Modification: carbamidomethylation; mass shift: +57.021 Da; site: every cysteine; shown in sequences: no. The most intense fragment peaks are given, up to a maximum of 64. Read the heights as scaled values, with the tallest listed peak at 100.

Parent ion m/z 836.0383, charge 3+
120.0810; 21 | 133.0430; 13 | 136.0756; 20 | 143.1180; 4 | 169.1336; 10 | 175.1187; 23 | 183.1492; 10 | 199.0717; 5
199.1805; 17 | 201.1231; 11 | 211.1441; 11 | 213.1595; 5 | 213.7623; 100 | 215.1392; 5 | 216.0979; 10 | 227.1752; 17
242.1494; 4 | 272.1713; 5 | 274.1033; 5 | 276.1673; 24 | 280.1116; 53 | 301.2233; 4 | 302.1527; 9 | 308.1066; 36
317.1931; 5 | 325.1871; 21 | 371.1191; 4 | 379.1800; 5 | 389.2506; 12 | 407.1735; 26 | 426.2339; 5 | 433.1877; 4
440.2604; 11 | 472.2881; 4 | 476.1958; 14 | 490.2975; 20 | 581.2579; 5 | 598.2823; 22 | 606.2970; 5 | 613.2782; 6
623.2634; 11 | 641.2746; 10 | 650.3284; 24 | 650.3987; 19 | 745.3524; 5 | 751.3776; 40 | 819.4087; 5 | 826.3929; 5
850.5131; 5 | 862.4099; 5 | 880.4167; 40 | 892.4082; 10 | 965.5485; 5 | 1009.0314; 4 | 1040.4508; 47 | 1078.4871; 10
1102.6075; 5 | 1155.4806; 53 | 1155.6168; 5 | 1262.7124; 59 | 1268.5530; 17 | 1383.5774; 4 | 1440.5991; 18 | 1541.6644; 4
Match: CFVSFPLNTGDLDCETCTITR [99%]
PTMs: only the fixed ones
Formula: C105H164N28O37S3
Mass error: -1.7 ppm
Matched intensity: 62%
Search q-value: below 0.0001
Measured neutral mass: 2505.093 Da
Fragment annotation: 175.1187 = y1 | 276.1673 = y2 | 389.2506 = y3 | 490.2975 = y4 | 650.3284 = y5 | 751.3776 = y6 | 880.4167 = y7 | 1040.4508 = y8 | 1155.4806 = y9 | 1268.5530 = y10 | 1383.5774 = y11 | 1440.5991 = y12 | 1541.6644 = y13 | 308.1066 = b2 | 407.1735 = b3 | 641.2746 = b5 | 472.2881 = y4-H2O | 862.4099 = y7-H2O | 476.1958 = b4-H2O | 623.2634 = b5-H2O | 133.0430 = a1 | 280.1116 = a2 | 379.1800 = a3 | 613.2782 = a5 | 183.1492 = int(PL-CO) | 211.1441 = int(PL) | 215.1392 = int(TI) | 216.0979 = int(NT) | 274.1033 = int(TGD) | 325.1871 = int(PLN) | 426.2339 = int(PLNT) | 598.2823 = int(PLNTGD) | 120.0810 = immonium F

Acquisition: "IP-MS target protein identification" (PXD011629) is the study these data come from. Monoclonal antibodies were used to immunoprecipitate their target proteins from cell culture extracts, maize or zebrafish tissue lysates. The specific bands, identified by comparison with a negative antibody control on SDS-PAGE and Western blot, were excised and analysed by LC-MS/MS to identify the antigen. Sample conditions: material: SDS-PAGE gel band of immunoprecipitate; treatment: immunoprecipitation with monoclonal antibody; extract: antibody pull-down, in-gel digest. Enzyme: trypsin. Tandem mass spectra were obtained by HCD.